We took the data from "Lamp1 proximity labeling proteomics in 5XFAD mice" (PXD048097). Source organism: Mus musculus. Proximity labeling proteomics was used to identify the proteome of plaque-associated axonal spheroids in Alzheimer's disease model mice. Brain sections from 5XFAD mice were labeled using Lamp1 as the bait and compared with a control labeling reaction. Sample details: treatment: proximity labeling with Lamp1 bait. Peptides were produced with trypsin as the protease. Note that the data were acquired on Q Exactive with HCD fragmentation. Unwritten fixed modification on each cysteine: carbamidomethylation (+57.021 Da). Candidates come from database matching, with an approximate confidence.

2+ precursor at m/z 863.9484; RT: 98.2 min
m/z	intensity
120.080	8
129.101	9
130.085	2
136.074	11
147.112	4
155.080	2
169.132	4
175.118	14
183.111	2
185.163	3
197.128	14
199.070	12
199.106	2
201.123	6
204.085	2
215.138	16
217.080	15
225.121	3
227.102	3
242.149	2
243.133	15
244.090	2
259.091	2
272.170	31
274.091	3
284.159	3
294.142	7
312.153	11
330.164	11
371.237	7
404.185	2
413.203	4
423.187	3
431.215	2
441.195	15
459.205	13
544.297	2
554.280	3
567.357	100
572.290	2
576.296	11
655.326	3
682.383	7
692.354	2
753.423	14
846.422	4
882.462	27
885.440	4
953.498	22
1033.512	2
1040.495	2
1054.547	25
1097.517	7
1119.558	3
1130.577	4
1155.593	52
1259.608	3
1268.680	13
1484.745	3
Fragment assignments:
| m/z | ion |
|---|---|
| 175.118 | y1 +R |
| 272.170 | y2 +P |
| 371.237 | y3 +V |
| 567.357 | y5 +PV |
| 682.383 | y6 +D |
| 753.423 | y7 +A |
| 882.462 | y8 +E |
| 953.498 | y9 +A |
| 1054.547 | y10 +T |
| 1155.593 | y11 +T |
| 1268.680 | y12 +I |
| 1484.745 | y14 +SE |
| 243.133 | b2 +EL |
| 330.164 | b3 +S |
| 459.205 | b4 +E |
| 572.290 | b5 +I |
| 225.121 | b2-18 |
| 312.153 | b3-18 |
| 441.195 | b4-18 |
| 554.280 | b5-18 |
| 655.326 | b6-18 |
| 215.138 | a2 |
| 544.297 | a5 |
| 169.132 | PV-28 internal |
| 183.111 | LS-18 internal |
| 197.128 | PV internal |
| 199.070 | SE-18 internal |
| 201.123 | LS internal |
| 217.080 | SE internal |
Match: ELSEITTAEADPVVPR
Est. probability: 0.99
Other candidates: n/a
Mods: none
Chemical formula: C74H123N19O28
Calculated monoisotopic mass: 1725.8785 Da
Error: +2.2 ppm
Intensity explained: 80%
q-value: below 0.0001
Protein match: Hamartin (Tsc1, Q9EP53)
Measured neutral mass: 1725.882 Da